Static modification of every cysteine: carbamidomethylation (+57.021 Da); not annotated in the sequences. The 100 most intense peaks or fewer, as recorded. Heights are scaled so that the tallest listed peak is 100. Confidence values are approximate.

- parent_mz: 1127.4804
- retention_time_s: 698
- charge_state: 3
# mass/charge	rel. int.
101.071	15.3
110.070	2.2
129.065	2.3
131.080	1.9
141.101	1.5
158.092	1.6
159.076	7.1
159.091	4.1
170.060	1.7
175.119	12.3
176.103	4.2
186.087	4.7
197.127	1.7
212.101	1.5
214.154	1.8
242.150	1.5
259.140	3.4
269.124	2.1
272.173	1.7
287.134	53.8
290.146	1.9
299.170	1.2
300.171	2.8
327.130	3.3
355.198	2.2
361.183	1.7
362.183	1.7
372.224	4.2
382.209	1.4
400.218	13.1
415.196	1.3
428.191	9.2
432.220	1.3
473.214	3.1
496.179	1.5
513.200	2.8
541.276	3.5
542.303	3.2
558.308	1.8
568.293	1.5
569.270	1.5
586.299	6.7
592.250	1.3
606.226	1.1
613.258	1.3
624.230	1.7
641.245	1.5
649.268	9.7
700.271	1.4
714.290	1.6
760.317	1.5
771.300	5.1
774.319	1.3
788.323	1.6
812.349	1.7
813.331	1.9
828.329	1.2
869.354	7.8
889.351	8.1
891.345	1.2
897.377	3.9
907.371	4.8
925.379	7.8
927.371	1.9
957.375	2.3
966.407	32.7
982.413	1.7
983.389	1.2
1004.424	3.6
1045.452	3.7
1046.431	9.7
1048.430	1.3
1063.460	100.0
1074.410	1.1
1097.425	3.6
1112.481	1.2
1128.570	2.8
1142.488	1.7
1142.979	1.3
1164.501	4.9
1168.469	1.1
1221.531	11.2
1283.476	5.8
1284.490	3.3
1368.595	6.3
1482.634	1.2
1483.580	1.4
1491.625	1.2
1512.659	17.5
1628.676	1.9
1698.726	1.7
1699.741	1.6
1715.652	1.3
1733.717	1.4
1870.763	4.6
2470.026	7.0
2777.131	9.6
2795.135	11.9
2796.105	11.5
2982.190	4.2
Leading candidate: TGQIWPNDGEGAFHGDADGSFGTPPGYGCAADR, confident
Modified residues: only the fixed ones | Monoisotopic mass: 3379.4225 Da | Mass error: -0.9 ppm | Bonds covered: 21 of 32 | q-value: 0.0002 | Precursor neutral mass: 3379.419 Da | Order not fixed by the main ion series: T1-G2, P6-F13, A17-D18, G19-S20, G26-Y27
Marked peaks: 101.071 immonium Q; 110.070 immonium H; 129.065 int. GA; 131.080 a2; 158.092 y1-17; 159.076 b2; 159.091 immonium W; 175.119 y1; 186.087 int. GQ; 212.101 int. PN; 214.154 int. QI-28; 242.150 int. QI; 259.140 a3; 269.124 b3-18; 272.173 int. IW-28; 287.134 b3; 290.146 y2; 299.170 int. GQI; 300.171 int. IW; 327.130 int. PND; 361.183 y3; 372.224 a4; 382.209 b4-18; 400.218 b4; 415.196 y4-17; 432.220 y4; 568.293 b5-18; 569.270 b5-17; 586.299 b5; 592.250 y5; 649.268 y6; 869.354 y8; 907.371 y18^2+; 927.371 y19-17^2+; 966.407 y9; 1004.424 y20^2+; 1045.452 y10-18; 1046.431 y10-17; 1063.460 y10; 1164.501 y11; 1221.531 y12; 1368.595 y13; 1512.659 y15; 1698.726 y17; 1699.741 y17 isotope; 1870.763 y19; 2777.131 y28-18; 2795.135 y28

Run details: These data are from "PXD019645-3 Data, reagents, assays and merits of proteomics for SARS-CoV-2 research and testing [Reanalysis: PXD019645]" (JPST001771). Experimental condition: material: cells. The digestion used trypsin. What were the spectra measured on? Orbitrap Fusion Lumos.